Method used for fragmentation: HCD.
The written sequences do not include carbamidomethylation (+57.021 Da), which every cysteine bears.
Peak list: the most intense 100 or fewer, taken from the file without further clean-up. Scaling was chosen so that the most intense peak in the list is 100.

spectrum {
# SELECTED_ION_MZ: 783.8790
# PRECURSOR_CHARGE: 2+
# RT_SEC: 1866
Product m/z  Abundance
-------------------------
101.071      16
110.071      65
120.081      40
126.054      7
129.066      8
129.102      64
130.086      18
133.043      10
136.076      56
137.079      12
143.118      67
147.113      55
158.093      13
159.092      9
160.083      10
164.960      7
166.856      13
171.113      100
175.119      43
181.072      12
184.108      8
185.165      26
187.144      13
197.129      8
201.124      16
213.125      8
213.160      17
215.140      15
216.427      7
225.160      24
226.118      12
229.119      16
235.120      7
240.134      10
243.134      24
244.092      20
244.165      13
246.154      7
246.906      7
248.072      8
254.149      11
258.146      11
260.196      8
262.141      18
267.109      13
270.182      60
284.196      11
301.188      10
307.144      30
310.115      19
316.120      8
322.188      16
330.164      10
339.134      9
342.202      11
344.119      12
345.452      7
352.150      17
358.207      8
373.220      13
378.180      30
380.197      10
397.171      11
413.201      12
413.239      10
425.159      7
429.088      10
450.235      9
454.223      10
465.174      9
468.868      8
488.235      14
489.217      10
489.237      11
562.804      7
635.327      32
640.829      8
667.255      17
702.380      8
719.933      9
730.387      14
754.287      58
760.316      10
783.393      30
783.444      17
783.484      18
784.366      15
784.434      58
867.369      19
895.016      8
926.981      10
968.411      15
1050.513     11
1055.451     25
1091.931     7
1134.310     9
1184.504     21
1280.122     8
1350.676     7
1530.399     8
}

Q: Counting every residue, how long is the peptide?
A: A total of 14 residues.

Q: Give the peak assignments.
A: y1 +K at 147.113; y2 +C at 307.144; y3 +A at 378.180; y5 +CE at 667.255; y6 +S at 754.287; y7 +L at 867.369; y8 +T at 968.411; y9 +S at 1055.451; y10 +E at 1184.504; b2 +VA at 171.113; b3 +V at 270.182; y1-H2O at 129.102; y1-NH3 at 130.086; y4-H2O at 489.217; a2 at 143.118; int(AVL) at 284.196; int(LES) at 330.164; int(VLE) at 342.202; int(AVLE) at 413.239; C(cam) immonium at 133.043

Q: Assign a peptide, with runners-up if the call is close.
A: VAVLESTLSCEACK 0.99

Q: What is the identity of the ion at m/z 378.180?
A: The ion observed at m/z 378.180 is y3. It represents the last 3 residues (ACK), charge 1+.

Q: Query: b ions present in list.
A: b2 and b3.

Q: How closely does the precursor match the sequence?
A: The m/z should be 783.8787 in theory, so the error is +0.3 ppm.

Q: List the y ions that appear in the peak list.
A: y1, y2, y3, y5, y6, y7, y8, y9 and y10.